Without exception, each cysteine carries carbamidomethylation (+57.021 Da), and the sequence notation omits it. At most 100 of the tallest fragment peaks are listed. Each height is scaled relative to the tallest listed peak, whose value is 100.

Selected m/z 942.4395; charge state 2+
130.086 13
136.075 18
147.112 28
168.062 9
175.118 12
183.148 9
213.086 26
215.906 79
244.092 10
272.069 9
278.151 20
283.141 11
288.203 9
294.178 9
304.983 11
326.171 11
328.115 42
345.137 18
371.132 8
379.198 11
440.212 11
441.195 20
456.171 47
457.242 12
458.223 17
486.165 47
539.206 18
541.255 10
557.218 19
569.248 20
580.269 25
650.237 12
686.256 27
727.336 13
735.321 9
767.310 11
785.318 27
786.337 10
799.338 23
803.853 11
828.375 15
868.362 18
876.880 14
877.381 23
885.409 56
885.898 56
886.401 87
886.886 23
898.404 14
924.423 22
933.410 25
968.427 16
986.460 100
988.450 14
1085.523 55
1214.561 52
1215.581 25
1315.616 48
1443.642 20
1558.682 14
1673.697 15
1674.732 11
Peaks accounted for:
ion	m/z
y1	147.112
y2	278.151
y3	379.198
y5	580.269
y6	727.336
y8	885.409
y9	986.460
y10	1085.523
y11	1214.561
y12	1315.616
y13	1443.642
y14	1558.682
y15	1673.697
y16^2+	885.898
b3	326.171
b4	441.195
b5	569.248
b7	799.338
b8	898.404
y1-NH3	130.086
y9-H2O	968.427
y15-H2O^2+	828.375
y16-H2O^2+	876.880
y16-NH3^2+	877.381
a2	183.148
a5	541.255
p-H2O^2+	933.410
int. PD	213.086
int. DQ	244.092
int. DQT	345.137
int. PDDQ	456.171
int. QTEV	458.223
int. PDDQT	557.218
int. PDDQTE	686.256
y16^2+ M+1	886.401
Best match: IPDDQTEVTGTFSNTMK (99%)
Elemental formula: C79H126N20O31S | Calculated monoisotopic mass: 1882.8619 Da | Mass error: +1.4 ppm | Matched intensity: 66% | Bonds covered: 14 of 16 | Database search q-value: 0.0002 | Order taken from the database: G10-T11, S13-N14

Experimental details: For digestion, trypsin was used. Instrument used: Q Exactive HF-X. Fragmentation used: HCD.